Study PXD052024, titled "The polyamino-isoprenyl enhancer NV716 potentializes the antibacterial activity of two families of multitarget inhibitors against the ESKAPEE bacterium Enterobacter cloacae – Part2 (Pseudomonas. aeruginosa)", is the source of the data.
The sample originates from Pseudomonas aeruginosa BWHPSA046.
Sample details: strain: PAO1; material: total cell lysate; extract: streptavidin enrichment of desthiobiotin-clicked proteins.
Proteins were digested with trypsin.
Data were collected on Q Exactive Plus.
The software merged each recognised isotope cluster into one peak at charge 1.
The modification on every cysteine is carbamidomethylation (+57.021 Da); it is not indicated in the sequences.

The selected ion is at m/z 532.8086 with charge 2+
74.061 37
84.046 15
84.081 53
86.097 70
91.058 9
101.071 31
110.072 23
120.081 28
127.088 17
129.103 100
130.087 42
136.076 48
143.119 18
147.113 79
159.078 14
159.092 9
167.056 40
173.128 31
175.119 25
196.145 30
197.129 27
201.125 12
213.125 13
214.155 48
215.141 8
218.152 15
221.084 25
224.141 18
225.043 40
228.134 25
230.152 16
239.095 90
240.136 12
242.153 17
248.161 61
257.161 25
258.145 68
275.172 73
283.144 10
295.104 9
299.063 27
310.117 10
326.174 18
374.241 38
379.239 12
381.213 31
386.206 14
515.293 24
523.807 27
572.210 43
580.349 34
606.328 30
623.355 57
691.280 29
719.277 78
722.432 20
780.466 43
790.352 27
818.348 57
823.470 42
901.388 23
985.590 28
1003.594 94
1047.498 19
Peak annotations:
m/z 147.11: y1+ +K
m/z 218.15: y2+ +A
m/z 381.21: y3+ +Y
m/z 623.36: y5+ +AK(carb)
m/z 722.43: y6+ +V
m/z 823.47: y7+ +T
m/z 242.15: b2+ +QL
m/z 129.10: y1-H2O+
m/z 130.09: y1-NH3+
m/z 201.13: y2-NH3+
m/z 606.33: y5-NH3+
m/z 224.14: b2-H2O+
m/z 326.17: b3-NH3+
m/z 101.07: a1+
m/z 214.16: a2+
m/z 523.81: p-H2O++
m/z 74.06: Imm-T
m/z 84.05: Imm-Q-NH3
m/z 84.08: Imm-K-NH3
m/z 86.10: Imm-L/I
m/z 136.08: Imm-Y
Rank 1: QLTVAK(carb)YAK [probable, 90%]
Modifications: carbamylation on K6 | Monoisotopic mass: 1063.6026 Da | Protein: Small ribosomal subunit protein uS14 (rpsN, Q9HWE8) | Residues the ladder does not order: Q1-L2, A5-K6